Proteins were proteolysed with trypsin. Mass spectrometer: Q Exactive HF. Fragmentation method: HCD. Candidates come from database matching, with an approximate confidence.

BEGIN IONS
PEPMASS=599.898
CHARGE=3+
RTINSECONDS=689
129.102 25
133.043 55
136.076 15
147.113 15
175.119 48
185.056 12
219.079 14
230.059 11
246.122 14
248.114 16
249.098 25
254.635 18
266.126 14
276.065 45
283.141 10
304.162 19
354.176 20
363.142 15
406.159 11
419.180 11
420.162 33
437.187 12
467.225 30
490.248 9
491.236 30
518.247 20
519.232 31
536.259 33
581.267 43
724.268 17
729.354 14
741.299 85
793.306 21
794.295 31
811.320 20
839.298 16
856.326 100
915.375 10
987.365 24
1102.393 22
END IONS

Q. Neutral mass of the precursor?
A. Mass (neutral) 1796.672 Da, computed as (m/z − 1.00728) × 3.

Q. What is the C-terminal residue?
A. Residue: arginine (R).

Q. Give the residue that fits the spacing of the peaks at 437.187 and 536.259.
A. The distance between the peaks is 99.072, which fits the residue mass of valine (V), 99.068.

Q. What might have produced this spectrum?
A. QHNGVC[+57.0215]DMDC[+57.0215]NYER (confident, 99%)

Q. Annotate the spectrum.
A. [(133.043, "immonium C(cam)"), (136.076, "immonium Y"), (175.119, "y1"), (248.114, "b2-H2O"), (249.098, "b2-NH3"), (266.126, "b2"), (276.065, "internal C[+57.0215]D"), (304.162, "y2"), (363.142, "b3-NH3"), (406.159, "b7++"), (419.180, "b4-H2O"), (420.162, "b4-NH3"), (437.187, "b4"), (467.225, "y3"), (518.247, "b5-H2O"), (519.232, "b5-NH3"), (536.259, "b5"), (581.267, "y4"), (724.268, "y5-NH3"), (741.299, "y5"), (793.306, "b7-H2O"), (794.295, "b7-NH3"), (811.320, "b7"), (839.298, "y6-NH3"), (856.326, "y6"), (987.365, "y7"), (1102.393, "y8")]